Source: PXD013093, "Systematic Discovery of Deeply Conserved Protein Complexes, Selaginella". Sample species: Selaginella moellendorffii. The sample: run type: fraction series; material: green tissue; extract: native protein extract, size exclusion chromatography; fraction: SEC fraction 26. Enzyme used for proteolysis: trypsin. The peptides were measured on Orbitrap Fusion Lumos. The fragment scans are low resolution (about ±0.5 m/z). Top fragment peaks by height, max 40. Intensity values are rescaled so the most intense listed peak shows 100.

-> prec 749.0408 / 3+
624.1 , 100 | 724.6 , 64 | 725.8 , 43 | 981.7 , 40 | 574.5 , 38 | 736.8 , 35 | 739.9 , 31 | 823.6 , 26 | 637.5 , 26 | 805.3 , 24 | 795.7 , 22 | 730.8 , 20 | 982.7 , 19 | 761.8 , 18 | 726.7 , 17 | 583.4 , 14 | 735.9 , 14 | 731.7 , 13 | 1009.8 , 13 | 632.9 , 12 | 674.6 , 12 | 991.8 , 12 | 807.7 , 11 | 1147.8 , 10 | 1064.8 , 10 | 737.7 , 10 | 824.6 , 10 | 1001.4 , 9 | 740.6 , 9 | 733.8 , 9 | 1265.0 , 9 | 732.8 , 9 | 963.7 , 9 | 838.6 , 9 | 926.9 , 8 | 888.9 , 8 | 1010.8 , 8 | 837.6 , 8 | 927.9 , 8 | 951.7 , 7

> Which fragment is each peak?
b(12)-H2O^2+ at 624.1 | y(6) at 724.6 | b(13)^2+ at 725.8 | y(8) at 981.7 | b(11)-H2O^2+ at 574.5 | y(5) at 637.5 | b(15)^2+ at 805.3 | y(7) at 795.7 | y(8) isotope at 982.7 | b(14)^2+ at 761.8 | b(11)^2+ at 583.4 | b(12)^2+ at 632.9 | b(11)-H2O at 1147.8 | b(10) at 1064.8 | b(12) at 1265.0 | y(8)-H2O at 963.7 | b(8) at 838.6 | b(9) at 951.7

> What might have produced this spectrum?
[Acetyl]-ASHGQDVTLLTVWASPFSMR, probability 99%

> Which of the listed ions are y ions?
y5, y6, y7 and y8.

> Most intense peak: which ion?
The m/z 624.1 peak is b(12)-H2O^2+, meaning the first 12 residues (ASHGQDVTLLTV), charge 2+ after loss of water.

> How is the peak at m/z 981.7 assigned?
The peak at m/z 981.7 comes from y(8), that is, the last 8 residues (WASPFSMR), charge 1+.

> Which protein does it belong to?
GST N-terminal domain-containing protein (SELMODRAFT_233406, D8S8N7), residues 2 to 21.